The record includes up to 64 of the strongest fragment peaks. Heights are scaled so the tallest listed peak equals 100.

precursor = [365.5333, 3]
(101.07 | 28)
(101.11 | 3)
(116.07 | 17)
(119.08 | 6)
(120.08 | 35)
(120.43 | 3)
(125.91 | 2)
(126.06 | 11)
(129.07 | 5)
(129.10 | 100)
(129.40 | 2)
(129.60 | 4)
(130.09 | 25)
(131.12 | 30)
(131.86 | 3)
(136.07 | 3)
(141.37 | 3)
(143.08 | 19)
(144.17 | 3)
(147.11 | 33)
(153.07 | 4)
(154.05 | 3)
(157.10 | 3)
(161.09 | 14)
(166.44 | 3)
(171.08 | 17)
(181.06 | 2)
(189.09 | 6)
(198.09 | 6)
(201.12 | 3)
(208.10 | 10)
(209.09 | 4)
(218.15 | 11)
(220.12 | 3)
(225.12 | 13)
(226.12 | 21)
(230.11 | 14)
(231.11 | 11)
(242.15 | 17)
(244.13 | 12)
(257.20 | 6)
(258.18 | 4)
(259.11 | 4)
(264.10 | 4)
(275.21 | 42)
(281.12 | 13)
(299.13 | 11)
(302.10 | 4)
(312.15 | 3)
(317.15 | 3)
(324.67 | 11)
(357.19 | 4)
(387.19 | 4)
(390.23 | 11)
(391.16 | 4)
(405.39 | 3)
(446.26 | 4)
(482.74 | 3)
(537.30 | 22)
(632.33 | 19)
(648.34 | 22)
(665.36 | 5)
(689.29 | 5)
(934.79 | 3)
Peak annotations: y1 (147.11) | y2 (275.21) | y3 (390.23) | y4 (537.30) | y5 (665.36) | b2 (242.15) | y1-H2O (129.10) | y1-NH3 (130.09) | y2-H2O (257.20) | y2-NH3 (258.18) | y2-NH3 2+ (129.60) | y5-NH3 (648.34) | y5-NH3 2+ (324.67) | y8-NH3 2+ (482.74) | b2-NH3 (225.12) | internal QST-H2O (299.13) | internal QST (317.15) | Q immonium (101.07) | K immonium (101.11) | F immonium (120.08)
ID: LQSTQFDKK
Confidence: 99%
Chemical formula: C48H79N13O16 | Theoretical neutral mass: 1093.5768 Da | Mass error: +1.2 ppm | Share of listed intensity explained: 55% | Protein match: Translationally-controlled tumor protein homolog (NCU06464, Q7RYV5) | Location: 73-81 | Protein's organism: Neurospora crassa | Precursor neutral mass: 1093.578 Da | Order taken from the database: L1-Q2, S3-T4

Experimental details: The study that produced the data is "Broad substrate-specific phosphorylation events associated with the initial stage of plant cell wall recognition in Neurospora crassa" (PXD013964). Sample organism: Neurospora crassa. Sample conditions: strain: FGSC 2489; genotype: wild type; medium: Vogel's salts, pre-grown on 2% sucrose; treatment: D-galacturonic acid + L-rhamnose; dose: 1 mM each; time: 2 minute. The peptides come from proteins digested with trypsin. Tandem mass spectra were obtained on Q Exactive.